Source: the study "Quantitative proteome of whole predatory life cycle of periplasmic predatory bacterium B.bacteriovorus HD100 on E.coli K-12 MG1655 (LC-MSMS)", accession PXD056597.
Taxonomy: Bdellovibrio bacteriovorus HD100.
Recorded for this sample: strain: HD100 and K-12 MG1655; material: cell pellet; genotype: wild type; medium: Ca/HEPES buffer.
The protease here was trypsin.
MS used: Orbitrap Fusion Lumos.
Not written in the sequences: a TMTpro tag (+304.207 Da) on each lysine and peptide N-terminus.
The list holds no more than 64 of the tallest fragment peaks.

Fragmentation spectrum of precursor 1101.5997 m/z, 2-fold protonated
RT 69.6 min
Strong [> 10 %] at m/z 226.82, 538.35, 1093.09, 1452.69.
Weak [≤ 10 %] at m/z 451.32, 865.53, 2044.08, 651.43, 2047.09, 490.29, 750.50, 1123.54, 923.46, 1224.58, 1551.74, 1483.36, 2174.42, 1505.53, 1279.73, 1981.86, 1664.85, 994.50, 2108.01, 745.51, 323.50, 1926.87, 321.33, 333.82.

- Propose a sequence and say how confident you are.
  GQMNTSAETIDVLSK (prob. 0.99)

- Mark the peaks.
  451.32 y1 | 490.29 b2 | 538.35 y2 | 651.43 y3 | 750.50 y4 | 865.53 y5 | 923.46 b6 | 994.50 b7 | 1093.09 precursor-17^2 | 1123.54 b8 | 1224.58 b9 | 1279.73 y9 | 1452.69 b11 | 1551.74 b12 | 1664.85 b13

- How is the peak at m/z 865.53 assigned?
  The ion at m/z 865.53 is y5, corresponding to the last 5 residues (DVLSK), charge 1+.

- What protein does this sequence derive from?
  Transcription factor CBF/NF-Y/archaeal histone domain-containing protein (Bd0055, Q6MRM1), residues 19 to 33.